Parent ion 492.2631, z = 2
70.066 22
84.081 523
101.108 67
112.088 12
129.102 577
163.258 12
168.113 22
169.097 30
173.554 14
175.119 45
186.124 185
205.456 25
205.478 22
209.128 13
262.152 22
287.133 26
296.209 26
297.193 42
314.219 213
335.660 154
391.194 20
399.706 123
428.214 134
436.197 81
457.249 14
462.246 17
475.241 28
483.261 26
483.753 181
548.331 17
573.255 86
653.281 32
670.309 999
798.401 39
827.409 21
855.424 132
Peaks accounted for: y1 (175.119), y2 (262.152), y3 (436.197), y4 (573.255), y4++ (287.133), y5 (670.309), y5++ (335.660), y6 (798.401), y6++ (399.706), y7 (855.424), y7++ (428.214), b2 (186.124), b3 (314.219), b5 (548.331), y5-NH3 (653.281), y6-NH3++ (391.194), b2-H2O (168.113), b2-NH3 (169.097), b3-H2O (296.209), b3-NH3 (297.193), a1 (101.108), p-H2O++ (483.261), p-NH3++ (483.753), imm(P) (70.066), imm(K-NH3) (84.081), imm(R-NH3) (112.088)
Ranking:
#1 KGKPHC[Propionamide]SR (prob. 0.90)
PTMs: propionamide on C6
Precursor mass error: -1.4 ppm
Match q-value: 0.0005
Source protein: Large ribosomal subunit protein eL6 (RPL6, Q02878)
Position in protein: 39-46
Order not fixed by the main ion series: none

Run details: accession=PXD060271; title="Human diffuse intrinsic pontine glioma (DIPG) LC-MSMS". The sample under study is from Homo sapiens. Whole cell lysates pulled down with anti-Flag affinity gel; eluates run on SDS-PAGE, Coomassie-stained, all bands excised and in-gel digested; LC-MS/MS on Q Exactive HF; proteins searched against human UniProt at 1% FDR. Recorded for this sample: material: cells; extract: anti-Flag immunoprecipitation. Proteolysis: trypsin. Instrument = Q Exactive HF; fragmentation = HCD.